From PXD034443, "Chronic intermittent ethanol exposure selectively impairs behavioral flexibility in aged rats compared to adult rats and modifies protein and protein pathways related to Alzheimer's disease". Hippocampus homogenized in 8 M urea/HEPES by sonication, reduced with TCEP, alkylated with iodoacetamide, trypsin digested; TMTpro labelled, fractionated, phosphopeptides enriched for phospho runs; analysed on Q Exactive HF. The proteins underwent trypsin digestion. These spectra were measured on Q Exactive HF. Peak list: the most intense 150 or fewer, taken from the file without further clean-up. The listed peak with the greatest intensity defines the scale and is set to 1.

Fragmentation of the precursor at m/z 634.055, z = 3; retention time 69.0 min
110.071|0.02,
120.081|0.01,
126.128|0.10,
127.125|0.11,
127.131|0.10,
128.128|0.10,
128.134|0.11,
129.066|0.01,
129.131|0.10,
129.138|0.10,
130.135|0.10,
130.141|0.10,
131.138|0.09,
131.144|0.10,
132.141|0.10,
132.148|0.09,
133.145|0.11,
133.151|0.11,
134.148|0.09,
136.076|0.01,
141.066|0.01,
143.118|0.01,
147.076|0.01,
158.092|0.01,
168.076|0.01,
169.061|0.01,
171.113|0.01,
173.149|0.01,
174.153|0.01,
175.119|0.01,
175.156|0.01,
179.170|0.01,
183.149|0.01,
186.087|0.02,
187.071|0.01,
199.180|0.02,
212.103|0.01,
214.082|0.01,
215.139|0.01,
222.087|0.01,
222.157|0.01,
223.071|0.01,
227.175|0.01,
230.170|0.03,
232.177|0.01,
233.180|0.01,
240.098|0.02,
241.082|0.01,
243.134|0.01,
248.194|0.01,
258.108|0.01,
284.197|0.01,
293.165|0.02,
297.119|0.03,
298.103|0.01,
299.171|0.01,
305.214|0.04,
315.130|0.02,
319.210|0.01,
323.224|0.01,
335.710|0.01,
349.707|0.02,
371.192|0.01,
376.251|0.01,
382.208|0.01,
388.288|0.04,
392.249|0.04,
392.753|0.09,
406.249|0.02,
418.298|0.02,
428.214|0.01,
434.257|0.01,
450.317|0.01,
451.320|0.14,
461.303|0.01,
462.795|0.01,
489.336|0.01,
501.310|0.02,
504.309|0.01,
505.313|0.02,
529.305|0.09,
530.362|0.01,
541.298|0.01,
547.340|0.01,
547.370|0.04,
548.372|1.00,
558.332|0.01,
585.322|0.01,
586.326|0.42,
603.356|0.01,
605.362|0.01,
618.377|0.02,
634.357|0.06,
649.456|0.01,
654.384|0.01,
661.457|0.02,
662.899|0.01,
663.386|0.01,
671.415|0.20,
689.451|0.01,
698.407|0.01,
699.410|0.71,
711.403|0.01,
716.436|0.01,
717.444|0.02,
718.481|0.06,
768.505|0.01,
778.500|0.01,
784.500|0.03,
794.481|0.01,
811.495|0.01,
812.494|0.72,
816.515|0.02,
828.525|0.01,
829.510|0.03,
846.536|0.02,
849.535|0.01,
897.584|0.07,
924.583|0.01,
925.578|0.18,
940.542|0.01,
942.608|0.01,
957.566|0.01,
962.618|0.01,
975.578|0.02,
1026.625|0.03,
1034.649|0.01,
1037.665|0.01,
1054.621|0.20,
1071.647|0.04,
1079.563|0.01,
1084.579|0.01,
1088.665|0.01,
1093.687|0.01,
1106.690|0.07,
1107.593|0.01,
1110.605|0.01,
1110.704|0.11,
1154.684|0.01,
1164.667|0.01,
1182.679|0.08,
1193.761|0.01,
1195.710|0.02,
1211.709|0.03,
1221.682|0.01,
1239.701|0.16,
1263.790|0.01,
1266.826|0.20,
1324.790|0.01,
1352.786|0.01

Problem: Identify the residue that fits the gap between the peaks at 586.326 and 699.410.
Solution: Between the peaks lies a gap of 113.084, matching leucine or isoleucine (L/I), for which the residue mass is 113.084.

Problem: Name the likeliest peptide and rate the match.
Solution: [TMTpro]-SHGLLIEQGIPK[TMTpro]
Match probability: 99%
Other possibilities: none found

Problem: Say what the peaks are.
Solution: 110.071 = immonium H, 126.128 = reporter, 127.125 = reporter, 127.131 = reporter, 128.128 = reporter, 128.134 = reporter, 129.131 = reporter, 129.138 = reporter, 130.135 = reporter, 130.141 = reporter, 131.138 = reporter, 131.144 = reporter, 132.141 = reporter, 132.148 = reporter, 133.145 = reporter, 133.151 = reporter, 134.148 = reporter, 143.118 = internal GL-CO, 158.092 = internal QG-CO, 171.113 = internal GL, 186.087 = internal QG, 199.180 = internal LL-CO, 215.139 = internal IE-CO, 227.175 = internal LL, 240.098 = internal EQ-H2O, 243.134 = internal IE, 258.108 = internal EQ, 284.197 = internal GLL, 297.119 = internal EQG-H2O, 299.171 = internal QGI, 305.214 = cleaved tag, 315.130 = internal EQG, 371.192 = internal IEQ, 392.249 = b1, 428.214 = internal IEQG, 451.320 = y1, 501.310 = a2, 529.305 = b2, 530.362 = y2-H2O, 548.372 = y2, 558.332 = a3, 586.326 = b3, 661.457 = y3, 671.415 = a4, 699.410 = b4, 718.481 = y4, 784.500 = a5, 794.481 = b5-H2O, 812.494 = b5, 829.510 = y5-NH3, 846.536 = y5, 897.584 = a6, 925.578 = b6, 957.566 = y6-H2O, 975.578 = y6, 1026.625 = a7, 1054.621 = b7, 1088.665 = y7, 1154.684 = a8, 1164.667 = b8-H2O, 1182.679 = b8, 1211.709 = a9, 1221.682 = b9-H2O, 1239.701 = b9, 1324.790 = a10, 1352.786 = b10

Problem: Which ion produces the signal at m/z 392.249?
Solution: mz=392.249; ion=b1; description=the first residue (S), charge 1+

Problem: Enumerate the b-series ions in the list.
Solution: b1, b2, b3, b4, b5, b6, b7, b8, b9 and b10.